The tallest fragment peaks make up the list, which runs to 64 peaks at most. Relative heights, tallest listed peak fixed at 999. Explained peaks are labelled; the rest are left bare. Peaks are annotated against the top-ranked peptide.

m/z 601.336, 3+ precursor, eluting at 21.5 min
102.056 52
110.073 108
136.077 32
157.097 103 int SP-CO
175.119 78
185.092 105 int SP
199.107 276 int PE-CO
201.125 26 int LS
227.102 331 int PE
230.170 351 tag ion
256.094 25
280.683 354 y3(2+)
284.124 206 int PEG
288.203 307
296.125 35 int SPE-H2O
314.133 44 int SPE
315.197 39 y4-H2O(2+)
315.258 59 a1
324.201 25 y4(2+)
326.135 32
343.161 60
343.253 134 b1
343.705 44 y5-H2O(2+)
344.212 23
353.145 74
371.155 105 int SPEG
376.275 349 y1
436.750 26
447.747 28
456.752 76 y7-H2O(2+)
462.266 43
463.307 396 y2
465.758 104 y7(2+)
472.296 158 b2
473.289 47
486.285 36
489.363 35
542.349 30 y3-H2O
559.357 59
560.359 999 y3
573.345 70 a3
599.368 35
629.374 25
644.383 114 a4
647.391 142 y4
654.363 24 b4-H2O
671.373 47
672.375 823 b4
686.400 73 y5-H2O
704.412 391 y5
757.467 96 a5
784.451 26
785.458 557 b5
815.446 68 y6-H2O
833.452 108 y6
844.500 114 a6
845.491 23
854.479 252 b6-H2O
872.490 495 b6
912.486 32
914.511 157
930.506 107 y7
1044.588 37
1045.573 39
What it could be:
  [TMT6plex]-IEEALSPEGSPSK[TMT6plex] 99%
Chemical formula: C73[13C]8H134N16[15N]2O27
Calculated monoisotopic mass: 1800.9875 Da
Share of listed intensity explained: 84%
Neutral mass: 1800.986 Da

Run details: This sample is of Gallus gallus origin. Sample conditions: strain: specific-pathogen-free chicken; material: bursa of Fabricius; fraction: 5. Cleaved with trypsin. Spectra were acquired by HCD fragmentation; the instrument was Q Exactive Plus.